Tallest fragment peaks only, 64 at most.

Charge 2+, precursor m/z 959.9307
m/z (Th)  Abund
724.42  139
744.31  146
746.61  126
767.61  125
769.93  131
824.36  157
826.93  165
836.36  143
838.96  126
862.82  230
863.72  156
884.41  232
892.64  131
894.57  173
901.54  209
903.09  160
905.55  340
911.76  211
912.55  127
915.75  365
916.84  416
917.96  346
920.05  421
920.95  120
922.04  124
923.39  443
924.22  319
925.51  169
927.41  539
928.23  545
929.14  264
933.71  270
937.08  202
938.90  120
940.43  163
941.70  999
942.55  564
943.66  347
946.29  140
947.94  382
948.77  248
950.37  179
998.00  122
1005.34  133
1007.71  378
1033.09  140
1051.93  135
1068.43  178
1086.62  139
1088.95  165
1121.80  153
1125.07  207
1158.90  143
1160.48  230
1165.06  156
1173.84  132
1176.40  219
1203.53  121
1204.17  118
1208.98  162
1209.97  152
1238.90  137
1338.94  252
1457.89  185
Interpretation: SM[+15.9949]FAQSMINM[+15.9949]GNIEWK
Chance of being right: 0.45
Could also be: SMFAQSM[+15.9949]INM[+15.9949]GNIEWK - 0.40
Assignments (top candidate):
916.84	y15 2+
1007.71	y8

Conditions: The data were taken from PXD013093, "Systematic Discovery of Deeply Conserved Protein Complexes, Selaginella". Taxonomy: Selaginella moellendorffii. Recorded for this sample: run type: fraction series; material: green tissue; extract: native protein extract, size exclusion chromatography; fraction: SEC fraction 30. Digest: trypsin. Acquisition was done on Orbitrap Fusion Lumos. Fragment masses are of low resolution, good to about 0.5 m/z.